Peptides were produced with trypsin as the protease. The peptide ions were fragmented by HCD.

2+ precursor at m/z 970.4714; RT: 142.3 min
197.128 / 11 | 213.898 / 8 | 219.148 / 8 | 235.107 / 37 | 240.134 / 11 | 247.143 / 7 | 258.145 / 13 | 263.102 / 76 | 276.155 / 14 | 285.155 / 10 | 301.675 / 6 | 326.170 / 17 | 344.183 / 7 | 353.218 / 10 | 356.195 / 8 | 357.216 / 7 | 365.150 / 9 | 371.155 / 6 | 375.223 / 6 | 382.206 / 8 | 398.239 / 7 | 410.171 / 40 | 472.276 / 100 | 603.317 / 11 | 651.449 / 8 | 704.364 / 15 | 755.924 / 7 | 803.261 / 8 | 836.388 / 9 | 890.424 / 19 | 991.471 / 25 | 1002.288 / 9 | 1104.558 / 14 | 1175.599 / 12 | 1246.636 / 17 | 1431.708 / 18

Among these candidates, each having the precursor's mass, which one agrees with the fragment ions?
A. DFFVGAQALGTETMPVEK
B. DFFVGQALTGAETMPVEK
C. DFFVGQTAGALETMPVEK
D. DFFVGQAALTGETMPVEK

Answer: D

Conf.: fairly confident
Ion assignments: 472.28 [y4+]; 263.10 [b2+]; 410.17 [b3+]; 235.11 [a2+]; 991.47 [y9+]; 890.42 [y8+]; 1431.71 [y14+]; 1246.64 [y12+]; 326.17 [int. PVE]; 704.36 [y6+]; 1104.56 [y10+]; 276.16 [y2+]; 258.15 [y2-H2O+]; 1175.60 [y11+]; 603.32 [y5+]; 197.13 [int. PV]; 285.16 [int. VGQ]; 836.39 [b8+]; 219.15 [int. FV-CO]; 356.20 [int. VGQA]; 247.14 [int. FV]; 357.22 [y3-H2O+]; 375.22 [y3+]